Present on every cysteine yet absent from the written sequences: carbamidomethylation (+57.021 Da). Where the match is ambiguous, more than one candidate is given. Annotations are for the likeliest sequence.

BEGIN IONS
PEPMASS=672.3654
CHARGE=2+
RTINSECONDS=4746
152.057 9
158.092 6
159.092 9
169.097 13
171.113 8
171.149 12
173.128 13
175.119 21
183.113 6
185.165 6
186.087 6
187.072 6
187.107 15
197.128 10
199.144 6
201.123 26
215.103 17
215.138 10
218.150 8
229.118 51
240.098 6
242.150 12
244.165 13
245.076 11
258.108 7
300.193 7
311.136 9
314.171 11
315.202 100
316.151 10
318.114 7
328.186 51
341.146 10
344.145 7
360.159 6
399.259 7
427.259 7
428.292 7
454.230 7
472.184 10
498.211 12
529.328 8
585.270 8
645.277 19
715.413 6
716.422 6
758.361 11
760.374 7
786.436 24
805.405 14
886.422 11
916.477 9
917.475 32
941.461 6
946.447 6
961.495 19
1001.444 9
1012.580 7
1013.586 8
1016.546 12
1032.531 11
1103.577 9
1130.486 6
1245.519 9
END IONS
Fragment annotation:
218.15  y2
315.20  y3
428.29  y4
786.44  y8
917.48  y9
1016.55  y10
229.12  b2
328.19  b3
427.26  b4
201.12  a2
300.19  a3
399.26  a4
240.10  int GEA-H2O
258.11  int GEA
314.17  int DVV
318.11  int MGE
What it could be:
1) IDVVMGEATIPAK - 0.99
Monoisotopic mass: 1342.7166 Da; Error: -0.3 ppm; Intensity explained: 43%; Source protein: Dihydrolipoyl dehydrogenase (SPO2222, Q5LRA7); Protein positions: 108-120
Apparently also in the isolation window: VDEDQLFYCR [z=2] - y1 175.12, b2 215.10, b3 344.15, y3 498.21, y4 645.28, y5 758.36, y6 886.42, y7 1001.44, y8 1130.49, y9 1245.52

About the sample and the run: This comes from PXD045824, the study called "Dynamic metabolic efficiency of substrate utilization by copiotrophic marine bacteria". Species listed for the study: Alteromonas macleodii and Ruegeria pomeroyi DSS-3. Sample details: strain: DSS-3; material: cells; medium: glucose + acetate. enzyme=trypsin. Analysis was carried out on Orbitrap Fusion.